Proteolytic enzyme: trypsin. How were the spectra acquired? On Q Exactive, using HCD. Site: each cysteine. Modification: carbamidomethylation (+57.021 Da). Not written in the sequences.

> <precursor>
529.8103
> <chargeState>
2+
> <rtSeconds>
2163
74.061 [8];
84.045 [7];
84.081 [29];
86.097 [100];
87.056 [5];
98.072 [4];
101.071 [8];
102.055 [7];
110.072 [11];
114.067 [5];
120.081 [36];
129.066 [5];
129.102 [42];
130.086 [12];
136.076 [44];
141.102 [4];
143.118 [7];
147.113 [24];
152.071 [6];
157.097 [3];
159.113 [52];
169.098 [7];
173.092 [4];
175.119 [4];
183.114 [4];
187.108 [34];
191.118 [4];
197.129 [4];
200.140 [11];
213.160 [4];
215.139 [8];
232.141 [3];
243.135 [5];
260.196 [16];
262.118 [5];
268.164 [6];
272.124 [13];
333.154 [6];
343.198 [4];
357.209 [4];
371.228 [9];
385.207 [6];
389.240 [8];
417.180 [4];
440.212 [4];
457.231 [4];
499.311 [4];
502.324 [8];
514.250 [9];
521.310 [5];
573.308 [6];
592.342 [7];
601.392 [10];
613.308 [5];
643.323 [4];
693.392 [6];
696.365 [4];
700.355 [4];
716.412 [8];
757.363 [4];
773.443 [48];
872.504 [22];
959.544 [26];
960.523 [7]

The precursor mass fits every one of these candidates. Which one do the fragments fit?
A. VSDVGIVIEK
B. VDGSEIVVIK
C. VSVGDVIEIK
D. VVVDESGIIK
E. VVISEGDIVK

Option C: VSVGDVIEIK.

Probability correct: 0.99
Peak labels: 86.097 is immonium L/I, 159.113 is a2, 773.443 is y7, 129.102 is y1-18, 187.108 is b2, 84.081 is immonium K-17, 959.544 is y9, 147.113 is y1, 872.504 is y8, 260.196 is y2, 272.124 is int. VGD, 130.086 is y1-17, 601.392 is y5, 371.228 is y3-18, 215.139 is int. IE-28, 389.240 is y3, 502.324 is y4, 716.412 is y6, 102.055 is immonium E, 169.098 is b2-18, 84.045 is immonium E-18, 268.164 is b3-18, 385.207 is int. GDVI, 243.135 is int. IE, 457.231 is int. DVIE, 440.212 is b5-18, 213.160 is int. VI, 343.198 is b4, 157.097 is int. VG